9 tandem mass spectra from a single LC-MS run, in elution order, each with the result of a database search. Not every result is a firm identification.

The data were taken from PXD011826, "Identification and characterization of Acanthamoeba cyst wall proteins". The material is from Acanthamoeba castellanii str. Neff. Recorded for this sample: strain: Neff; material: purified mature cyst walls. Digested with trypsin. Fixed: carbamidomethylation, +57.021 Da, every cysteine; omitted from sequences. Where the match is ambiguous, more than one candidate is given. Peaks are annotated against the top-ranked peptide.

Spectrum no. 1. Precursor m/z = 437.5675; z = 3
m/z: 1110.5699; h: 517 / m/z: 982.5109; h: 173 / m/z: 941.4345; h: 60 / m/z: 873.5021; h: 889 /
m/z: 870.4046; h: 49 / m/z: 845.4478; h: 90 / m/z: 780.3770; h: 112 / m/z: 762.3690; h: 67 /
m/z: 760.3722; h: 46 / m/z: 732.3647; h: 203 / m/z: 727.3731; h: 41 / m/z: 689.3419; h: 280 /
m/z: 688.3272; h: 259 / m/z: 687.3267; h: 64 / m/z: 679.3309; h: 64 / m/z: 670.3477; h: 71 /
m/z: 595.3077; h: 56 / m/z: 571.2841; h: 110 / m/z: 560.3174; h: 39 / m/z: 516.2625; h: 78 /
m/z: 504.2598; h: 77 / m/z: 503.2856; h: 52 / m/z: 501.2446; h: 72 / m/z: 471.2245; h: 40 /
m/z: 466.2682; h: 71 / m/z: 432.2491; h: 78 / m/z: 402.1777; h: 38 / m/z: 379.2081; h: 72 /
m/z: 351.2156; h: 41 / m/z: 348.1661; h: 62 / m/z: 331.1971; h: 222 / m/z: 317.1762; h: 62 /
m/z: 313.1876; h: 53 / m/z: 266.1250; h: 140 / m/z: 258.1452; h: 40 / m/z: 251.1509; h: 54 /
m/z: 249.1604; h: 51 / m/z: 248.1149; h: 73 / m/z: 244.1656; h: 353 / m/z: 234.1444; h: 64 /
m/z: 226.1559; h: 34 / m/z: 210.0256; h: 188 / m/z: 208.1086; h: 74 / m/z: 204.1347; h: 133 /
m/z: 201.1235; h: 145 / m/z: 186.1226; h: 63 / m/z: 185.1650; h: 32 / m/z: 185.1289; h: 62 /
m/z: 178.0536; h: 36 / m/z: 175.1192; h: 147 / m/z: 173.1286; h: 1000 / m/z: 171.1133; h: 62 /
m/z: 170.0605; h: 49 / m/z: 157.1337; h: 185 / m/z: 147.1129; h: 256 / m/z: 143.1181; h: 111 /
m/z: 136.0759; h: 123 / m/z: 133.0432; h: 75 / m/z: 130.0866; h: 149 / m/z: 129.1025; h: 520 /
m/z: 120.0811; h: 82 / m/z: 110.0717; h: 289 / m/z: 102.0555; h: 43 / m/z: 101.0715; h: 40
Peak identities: y1 +K at 147.1129, y2 +S at 234.1444, y3 +P at 331.1971, y4 +T at 432.2491, y5 +Y at 595.3077, y6 +H at 732.3647, y7 +L at 845.4478, y8 +H at 982.5109, y10 +GA at 1110.5699, b2 +SL at 201.1235, b3 +G at 258.1452, y1-H2O at 129.1025, y1-NH3 at 130.0866, y3-H2O at 313.1876, a2 at 173.1286, internal GAH at 266.1250, internal LGAH at 379.2081, internal HYT at 402.1777, Imm-H at 110.0717, Imm-Y at 136.0759
Assignment: SLGAHLHYTPSK
ID confidence: 99%
Modified residues: none; Bond coverage: 10 of 11; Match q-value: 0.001; Order not shown by the fragments: S1-L2

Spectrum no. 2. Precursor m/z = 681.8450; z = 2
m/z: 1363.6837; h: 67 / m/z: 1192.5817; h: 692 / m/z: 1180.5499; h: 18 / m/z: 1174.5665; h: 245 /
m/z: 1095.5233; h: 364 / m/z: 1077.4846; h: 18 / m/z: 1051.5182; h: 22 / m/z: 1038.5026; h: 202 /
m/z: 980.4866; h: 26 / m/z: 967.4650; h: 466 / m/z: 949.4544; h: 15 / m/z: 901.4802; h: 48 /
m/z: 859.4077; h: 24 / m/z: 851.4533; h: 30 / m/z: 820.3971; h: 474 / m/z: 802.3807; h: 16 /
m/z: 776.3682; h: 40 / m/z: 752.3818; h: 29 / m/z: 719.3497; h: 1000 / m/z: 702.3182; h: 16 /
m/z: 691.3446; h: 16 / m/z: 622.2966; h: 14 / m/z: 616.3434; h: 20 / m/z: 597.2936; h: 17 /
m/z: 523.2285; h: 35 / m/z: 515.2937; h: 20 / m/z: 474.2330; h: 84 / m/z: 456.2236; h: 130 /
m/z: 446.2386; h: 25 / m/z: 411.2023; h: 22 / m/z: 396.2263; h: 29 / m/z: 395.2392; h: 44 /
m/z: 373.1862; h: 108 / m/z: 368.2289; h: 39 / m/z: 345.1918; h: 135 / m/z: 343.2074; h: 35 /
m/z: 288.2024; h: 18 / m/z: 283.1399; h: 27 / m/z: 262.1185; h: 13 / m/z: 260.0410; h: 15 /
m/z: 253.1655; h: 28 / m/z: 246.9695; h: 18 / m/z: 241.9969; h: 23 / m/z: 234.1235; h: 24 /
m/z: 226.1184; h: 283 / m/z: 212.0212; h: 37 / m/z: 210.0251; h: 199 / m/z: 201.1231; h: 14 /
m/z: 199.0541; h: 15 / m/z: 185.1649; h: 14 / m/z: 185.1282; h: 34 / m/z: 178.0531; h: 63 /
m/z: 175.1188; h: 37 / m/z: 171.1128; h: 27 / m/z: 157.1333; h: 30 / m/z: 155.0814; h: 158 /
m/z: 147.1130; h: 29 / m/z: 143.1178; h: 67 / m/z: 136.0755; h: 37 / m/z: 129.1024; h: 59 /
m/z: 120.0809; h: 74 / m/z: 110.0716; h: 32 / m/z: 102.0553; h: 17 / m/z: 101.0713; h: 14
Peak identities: y1 +R at 175.1188, y4 +CTS at 523.2285, y5 +V at 622.2966, y6 +P at 719.3497, y7 +T at 820.3971, y8 +F at 967.4650, y9 +A at 1038.5026, y10 +G at 1095.5233, y11 +P at 1192.5817, b2 +GL at 171.1128, b5 +PGA at 396.2263, y3-H2O at 345.1918, y6-NH3 at 702.3182, y7-H2O at 802.3807, y8-H2O at 949.4544, y11-H2O at 1174.5665, a2 at 143.1178, a5 at 368.2289, internal PG at 155.0814, internal PGA at 226.1184, internal PGAF at 373.1862, internal PGAFT at 474.2330, Imm-F at 120.0809
Assignment: GLPGAFTPVCTSR
ID confidence: 99%
Modified residues: only the fixed ones; Bond coverage: 9 of 12; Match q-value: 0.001; Order not shown by the fragments: G1-L2, C10-S12

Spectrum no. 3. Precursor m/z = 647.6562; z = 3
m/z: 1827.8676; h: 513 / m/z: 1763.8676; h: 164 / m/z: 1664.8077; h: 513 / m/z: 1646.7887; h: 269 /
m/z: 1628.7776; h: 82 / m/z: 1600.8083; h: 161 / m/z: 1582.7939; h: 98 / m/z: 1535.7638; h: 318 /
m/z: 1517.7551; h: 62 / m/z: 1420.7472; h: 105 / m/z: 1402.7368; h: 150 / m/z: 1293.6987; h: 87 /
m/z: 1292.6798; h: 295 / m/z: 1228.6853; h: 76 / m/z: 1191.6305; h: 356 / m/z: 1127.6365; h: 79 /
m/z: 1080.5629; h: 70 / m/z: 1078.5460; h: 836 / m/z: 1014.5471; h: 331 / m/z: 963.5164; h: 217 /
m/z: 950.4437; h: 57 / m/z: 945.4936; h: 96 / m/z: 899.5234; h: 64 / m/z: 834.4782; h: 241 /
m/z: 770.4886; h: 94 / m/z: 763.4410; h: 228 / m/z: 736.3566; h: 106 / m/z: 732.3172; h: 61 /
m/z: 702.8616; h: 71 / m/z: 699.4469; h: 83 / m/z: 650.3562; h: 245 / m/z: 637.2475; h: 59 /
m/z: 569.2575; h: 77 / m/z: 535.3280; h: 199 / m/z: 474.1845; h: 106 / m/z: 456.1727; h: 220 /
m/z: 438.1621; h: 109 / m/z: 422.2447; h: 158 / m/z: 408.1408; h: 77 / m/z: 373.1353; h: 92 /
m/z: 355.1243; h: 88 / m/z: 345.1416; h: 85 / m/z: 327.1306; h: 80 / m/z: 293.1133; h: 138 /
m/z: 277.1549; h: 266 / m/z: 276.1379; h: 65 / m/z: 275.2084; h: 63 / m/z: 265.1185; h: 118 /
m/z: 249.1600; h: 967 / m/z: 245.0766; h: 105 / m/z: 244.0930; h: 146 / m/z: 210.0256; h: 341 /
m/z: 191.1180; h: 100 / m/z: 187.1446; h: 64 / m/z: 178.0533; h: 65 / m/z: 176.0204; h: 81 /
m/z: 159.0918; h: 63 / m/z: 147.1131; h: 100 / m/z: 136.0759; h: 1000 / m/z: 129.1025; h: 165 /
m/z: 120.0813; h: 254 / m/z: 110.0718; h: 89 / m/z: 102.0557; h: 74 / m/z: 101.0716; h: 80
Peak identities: -
Assignment: unidentified

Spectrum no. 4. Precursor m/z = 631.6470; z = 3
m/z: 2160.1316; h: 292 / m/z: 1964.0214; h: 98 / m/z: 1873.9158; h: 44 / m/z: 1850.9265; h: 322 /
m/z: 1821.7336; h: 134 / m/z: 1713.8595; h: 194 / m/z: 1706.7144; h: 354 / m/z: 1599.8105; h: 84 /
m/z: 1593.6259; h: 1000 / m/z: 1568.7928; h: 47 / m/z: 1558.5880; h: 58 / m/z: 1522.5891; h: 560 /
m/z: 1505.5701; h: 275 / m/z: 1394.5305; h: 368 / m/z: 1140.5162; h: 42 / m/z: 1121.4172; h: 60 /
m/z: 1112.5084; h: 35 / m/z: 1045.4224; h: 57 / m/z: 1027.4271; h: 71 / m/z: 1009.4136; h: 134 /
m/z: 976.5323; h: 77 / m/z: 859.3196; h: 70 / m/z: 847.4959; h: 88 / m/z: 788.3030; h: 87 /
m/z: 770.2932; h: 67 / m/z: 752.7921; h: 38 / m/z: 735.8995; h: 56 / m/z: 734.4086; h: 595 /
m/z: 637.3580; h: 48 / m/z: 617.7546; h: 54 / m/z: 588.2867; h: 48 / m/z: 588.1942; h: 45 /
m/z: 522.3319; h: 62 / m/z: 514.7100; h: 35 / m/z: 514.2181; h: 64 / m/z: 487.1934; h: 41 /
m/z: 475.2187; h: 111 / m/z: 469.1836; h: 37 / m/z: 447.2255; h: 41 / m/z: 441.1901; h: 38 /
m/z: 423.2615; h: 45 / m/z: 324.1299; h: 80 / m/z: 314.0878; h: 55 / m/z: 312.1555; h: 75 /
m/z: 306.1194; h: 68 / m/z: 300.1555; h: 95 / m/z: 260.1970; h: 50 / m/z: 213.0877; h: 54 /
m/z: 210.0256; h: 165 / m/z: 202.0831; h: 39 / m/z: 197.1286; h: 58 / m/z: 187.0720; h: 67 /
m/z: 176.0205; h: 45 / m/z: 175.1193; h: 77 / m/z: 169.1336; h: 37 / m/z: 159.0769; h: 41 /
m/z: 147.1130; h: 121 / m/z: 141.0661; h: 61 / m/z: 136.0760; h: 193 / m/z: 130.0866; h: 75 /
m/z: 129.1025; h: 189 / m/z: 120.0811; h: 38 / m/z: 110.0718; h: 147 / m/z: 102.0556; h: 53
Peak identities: y1 +K at 147.1130, y2 +I at 260.1970, y3 +Y at 423.2615, y4 +V at 522.3319, y5 +D at 637.3580, y6 +P at 734.4086, y7 +L at 847.4959, y8 +E at 976.5323, y12 at 1568.7928, b2 +EG at 187.0720, b3 +H at 324.1299, b4 +Y at 487.1934, b6 +WD at 788.3030, b8 +KE at 1045.4224, y1-H2O at 129.1025, y1-NH3 at 130.0866, b3-H2O at 306.1194, b4-H2O at 469.1836, b6-H2O at 770.2932, b8-H2O at 1027.4271, b8-H2O^2 at 514.2181, b8-NH3^2 at 514.7100, b9-H2O at 1140.5162, a1 at 102.0556, a2 at 159.0769, internal PDV at 312.1555, internal PDVY at 475.2187, Imm-H at 110.0718, Imm-Y at 136.0760
Assignment: EGHYWDKELPDVYIK selected as M+1
ID confidence: 99%
Modified residues: none; Bond coverage: 12 of 14; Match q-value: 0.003; Order not shown by the fragments: E1-G2, W5-D6

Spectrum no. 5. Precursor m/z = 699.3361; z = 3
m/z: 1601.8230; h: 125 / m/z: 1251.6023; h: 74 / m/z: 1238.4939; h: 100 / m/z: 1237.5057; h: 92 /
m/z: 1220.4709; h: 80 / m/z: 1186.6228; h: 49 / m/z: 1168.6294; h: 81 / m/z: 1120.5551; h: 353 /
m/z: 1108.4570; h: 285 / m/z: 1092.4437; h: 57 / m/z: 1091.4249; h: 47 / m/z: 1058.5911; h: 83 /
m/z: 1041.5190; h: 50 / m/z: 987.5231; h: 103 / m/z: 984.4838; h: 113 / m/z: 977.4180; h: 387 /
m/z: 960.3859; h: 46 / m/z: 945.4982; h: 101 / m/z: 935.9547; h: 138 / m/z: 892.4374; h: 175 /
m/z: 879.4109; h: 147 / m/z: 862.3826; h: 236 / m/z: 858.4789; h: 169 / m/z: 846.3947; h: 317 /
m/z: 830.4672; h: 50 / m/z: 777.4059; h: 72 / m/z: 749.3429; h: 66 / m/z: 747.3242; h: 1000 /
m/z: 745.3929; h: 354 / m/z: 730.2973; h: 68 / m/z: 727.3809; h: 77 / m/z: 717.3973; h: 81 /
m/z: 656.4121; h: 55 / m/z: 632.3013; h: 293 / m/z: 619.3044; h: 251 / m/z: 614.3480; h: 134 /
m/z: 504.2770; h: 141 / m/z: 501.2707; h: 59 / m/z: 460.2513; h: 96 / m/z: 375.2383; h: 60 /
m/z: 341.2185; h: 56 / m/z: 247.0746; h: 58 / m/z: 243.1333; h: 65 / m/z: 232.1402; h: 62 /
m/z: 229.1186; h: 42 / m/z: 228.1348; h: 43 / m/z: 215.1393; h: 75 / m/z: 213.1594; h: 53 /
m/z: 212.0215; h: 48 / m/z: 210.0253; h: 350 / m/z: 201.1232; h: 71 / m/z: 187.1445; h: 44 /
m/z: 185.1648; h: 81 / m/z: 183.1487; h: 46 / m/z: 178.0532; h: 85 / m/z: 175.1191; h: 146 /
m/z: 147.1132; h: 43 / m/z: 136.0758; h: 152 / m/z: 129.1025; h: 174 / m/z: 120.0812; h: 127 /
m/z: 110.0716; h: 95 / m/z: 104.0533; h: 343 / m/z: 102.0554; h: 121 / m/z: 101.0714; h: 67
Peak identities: y1 +R at 175.1191, y3 +SL at 375.2383, y4 +E at 504.2770, y5 +D at 619.3044, y7 +NE at 862.3826, y8 +D at 977.4180, y9 +M at 1108.4570, y10 +E at 1237.5057, b6 at 632.3013, b7 +I at 745.3929, b8 +L at 858.4789, b9 +E at 987.5231, y8-NH3 at 960.3859, y9-NH3 at 1091.4249, y10-NH3 at 1220.4709, b7-H2O at 727.3809, a7 at 717.3973, Imm-E at 102.0554, Imm-M at 104.0533
Assignment: KVDMGTILEMDNEDESLR selected as M+1
ID confidence: 90%
Modified residues: none; Bond coverage: 10 of 17; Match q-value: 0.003; Order not shown by the fragments: K1-T6, N12-E13, S16-L17

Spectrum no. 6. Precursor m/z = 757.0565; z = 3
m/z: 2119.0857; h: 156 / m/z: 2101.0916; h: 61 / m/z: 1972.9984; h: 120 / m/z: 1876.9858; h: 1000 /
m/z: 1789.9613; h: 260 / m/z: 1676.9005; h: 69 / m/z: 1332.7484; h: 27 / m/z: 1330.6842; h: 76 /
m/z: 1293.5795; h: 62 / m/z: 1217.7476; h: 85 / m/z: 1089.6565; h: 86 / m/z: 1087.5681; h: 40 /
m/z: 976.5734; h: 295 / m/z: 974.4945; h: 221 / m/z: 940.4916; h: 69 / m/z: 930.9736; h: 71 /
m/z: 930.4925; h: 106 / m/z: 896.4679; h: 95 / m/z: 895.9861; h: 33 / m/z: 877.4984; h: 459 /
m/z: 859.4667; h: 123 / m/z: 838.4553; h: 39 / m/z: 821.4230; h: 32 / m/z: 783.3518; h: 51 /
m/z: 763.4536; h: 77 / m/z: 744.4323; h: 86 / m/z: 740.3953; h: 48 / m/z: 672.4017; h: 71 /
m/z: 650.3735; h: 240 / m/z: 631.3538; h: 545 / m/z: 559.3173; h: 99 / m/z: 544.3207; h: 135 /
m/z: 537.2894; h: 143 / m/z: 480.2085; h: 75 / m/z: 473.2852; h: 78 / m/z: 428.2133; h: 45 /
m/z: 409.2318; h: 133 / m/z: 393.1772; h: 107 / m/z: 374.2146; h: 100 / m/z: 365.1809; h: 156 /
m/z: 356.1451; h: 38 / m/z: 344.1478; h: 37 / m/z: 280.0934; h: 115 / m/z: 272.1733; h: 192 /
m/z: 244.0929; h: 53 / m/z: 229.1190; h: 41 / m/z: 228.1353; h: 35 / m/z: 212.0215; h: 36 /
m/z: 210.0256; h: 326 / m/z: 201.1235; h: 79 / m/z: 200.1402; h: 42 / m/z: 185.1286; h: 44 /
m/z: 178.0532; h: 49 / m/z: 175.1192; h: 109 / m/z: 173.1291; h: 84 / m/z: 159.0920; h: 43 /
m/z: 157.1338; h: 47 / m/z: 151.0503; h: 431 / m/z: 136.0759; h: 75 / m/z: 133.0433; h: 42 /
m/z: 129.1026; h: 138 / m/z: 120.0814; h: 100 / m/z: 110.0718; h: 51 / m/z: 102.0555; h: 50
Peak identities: -
Assignment: no confident match

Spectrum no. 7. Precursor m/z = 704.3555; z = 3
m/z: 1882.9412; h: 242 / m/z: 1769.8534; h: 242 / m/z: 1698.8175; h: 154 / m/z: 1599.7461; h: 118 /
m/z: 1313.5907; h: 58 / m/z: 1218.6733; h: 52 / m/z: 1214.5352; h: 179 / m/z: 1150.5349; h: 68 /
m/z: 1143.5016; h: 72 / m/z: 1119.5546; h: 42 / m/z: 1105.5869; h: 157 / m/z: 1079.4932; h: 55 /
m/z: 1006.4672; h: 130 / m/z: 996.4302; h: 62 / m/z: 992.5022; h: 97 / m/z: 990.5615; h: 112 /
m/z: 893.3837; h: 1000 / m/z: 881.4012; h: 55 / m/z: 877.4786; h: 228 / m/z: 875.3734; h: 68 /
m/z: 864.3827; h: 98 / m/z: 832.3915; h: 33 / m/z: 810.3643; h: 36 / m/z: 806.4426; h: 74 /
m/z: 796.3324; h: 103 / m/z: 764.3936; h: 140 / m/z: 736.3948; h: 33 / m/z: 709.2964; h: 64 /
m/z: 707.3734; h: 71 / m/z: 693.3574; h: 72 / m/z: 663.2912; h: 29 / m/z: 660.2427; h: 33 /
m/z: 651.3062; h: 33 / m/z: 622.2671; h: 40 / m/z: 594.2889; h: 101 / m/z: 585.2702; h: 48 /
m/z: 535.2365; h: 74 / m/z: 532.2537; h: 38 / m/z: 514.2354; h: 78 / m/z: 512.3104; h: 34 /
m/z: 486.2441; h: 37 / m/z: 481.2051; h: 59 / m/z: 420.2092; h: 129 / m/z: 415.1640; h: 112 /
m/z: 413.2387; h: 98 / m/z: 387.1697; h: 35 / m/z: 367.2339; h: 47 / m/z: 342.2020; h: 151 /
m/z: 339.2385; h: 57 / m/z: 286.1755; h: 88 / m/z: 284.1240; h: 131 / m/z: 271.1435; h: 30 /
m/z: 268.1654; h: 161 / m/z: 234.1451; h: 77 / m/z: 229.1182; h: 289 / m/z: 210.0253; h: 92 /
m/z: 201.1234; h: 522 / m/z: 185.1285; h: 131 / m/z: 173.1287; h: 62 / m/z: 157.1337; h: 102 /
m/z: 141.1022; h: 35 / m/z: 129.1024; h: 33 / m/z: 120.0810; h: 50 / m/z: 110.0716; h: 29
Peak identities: y2 +SK at 234.1451, y4 +GE at 420.2092, y5 +N[Deamidated] at 535.2365, y6 +S at 622.2671, y7 +S at 709.2964, y8 +S at 796.3324, y9 +P at 893.3837, y10 +I at 1006.4672, y11 +L at 1119.5546, y15 at 1599.7461, y16 +V at 1698.8175, y17 +A at 1769.8534, y18 +L at 1882.9412, b2 +DI at 229.1182, b3 +L at 342.2020, b4 +A at 413.2387, b5 +V at 512.3104, b9 at 992.5022, b10 +L at 1105.5869, b11 +I at 1218.6733, y1-H2O at 129.1024, y9-H2O at 875.3734, b14-H2O^2 at 736.3948, a2 at 201.1234, internal LA-CO at 157.1337, internal LA at 185.1285, internal LDDH at 481.2051, Imm-H at 110.0716
Assignment: DILAVLDDHLIPSSSN[Deamidated]GESK
ID confidence: 99%
Modified residues: deamidation on N16; Bond coverage: 13 of 19; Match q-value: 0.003; Order not shown by the fragments: D1-I2, L6-H9, G17-E18, S19-K20

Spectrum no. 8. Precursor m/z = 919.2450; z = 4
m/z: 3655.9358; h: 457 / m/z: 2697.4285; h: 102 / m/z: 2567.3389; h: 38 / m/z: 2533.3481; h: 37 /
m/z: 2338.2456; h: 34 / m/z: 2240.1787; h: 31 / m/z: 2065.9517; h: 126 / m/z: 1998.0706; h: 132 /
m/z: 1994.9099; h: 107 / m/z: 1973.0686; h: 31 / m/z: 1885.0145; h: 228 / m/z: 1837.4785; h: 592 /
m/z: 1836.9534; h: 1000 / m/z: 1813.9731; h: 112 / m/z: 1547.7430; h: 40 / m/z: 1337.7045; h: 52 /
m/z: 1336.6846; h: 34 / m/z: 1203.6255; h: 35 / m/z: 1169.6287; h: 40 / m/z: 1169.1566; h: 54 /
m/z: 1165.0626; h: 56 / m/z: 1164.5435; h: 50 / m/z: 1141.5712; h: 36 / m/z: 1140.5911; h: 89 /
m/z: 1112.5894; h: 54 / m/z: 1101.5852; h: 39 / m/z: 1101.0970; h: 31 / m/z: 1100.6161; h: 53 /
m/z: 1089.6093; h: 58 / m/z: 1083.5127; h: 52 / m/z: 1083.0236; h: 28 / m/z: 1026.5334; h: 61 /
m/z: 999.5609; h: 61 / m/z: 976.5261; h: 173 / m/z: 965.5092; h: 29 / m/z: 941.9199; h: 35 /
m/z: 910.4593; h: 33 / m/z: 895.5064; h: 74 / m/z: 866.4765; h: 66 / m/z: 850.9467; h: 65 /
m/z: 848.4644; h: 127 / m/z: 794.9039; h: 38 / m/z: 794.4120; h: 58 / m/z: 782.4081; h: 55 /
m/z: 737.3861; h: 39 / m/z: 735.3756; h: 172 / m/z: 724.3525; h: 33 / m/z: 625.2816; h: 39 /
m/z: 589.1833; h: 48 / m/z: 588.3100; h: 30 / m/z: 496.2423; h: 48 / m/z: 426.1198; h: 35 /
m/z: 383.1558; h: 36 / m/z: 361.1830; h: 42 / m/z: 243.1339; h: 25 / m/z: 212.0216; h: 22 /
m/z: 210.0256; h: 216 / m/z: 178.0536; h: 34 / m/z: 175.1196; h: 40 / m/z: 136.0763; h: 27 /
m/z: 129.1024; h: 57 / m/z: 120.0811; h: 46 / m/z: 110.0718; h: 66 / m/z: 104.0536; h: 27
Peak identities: y1 +R at 175.1196, y3 +GE at 361.1830, y5 +NI at 588.3100, y6 +F at 735.3756, y7 +I at 848.4644, y8 +Q at 976.5261, y9 +L at 1089.6093, y19^2 at 1101.0970, y20 +H at 2338.2456, y20^2 at 1169.6287, b8 at 782.4081, b9 +L at 895.5064, b10 +M at 1026.5334, b11 +N at 1140.5911, b13 +PV at 1336.6846, b14^2 +H at 737.3861, b15^2 +N at 794.4120, b16^2 +I at 850.9467, b17 +L at 1813.9731, b18 +A at 1885.0145, b19 +L at 1998.0706, b19^2 at 999.5609, b21-NH3^2 at 1112.5894, b24-H2O at 2567.3389, precursor^2 at 1837.4785, Imm-M at 104.0536, Imm-H at 110.0718, Imm-F at 120.0811
Assignment: RPIAADSALMNPVHNILALKDTQN[Deamidated]LQIFNIGER
ID confidence: 50%
Close rivals: RPIAADSALMNPVHNILALKDTQNLQIFNIGER selected as M+1 (prob. 25%); RPIAADSALMNPVHNILALKDTQ[Deamidated]NLQIFNIGER (prob. 15%)
The extra dalton could be deamidation or an isotope peak.

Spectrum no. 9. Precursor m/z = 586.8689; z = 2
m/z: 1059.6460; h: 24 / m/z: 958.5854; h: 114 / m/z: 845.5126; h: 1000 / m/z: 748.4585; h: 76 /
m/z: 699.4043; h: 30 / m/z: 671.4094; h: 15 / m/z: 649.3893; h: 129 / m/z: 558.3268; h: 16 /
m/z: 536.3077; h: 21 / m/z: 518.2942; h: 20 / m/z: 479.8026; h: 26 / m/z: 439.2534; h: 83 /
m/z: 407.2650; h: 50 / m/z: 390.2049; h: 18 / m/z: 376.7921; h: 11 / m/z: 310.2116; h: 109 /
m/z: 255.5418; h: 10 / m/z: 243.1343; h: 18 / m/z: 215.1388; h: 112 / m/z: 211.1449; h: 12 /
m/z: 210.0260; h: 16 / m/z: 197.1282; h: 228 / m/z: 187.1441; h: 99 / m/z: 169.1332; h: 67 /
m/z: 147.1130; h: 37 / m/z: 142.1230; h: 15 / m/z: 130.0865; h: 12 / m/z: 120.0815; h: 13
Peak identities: -
Assignment: unknown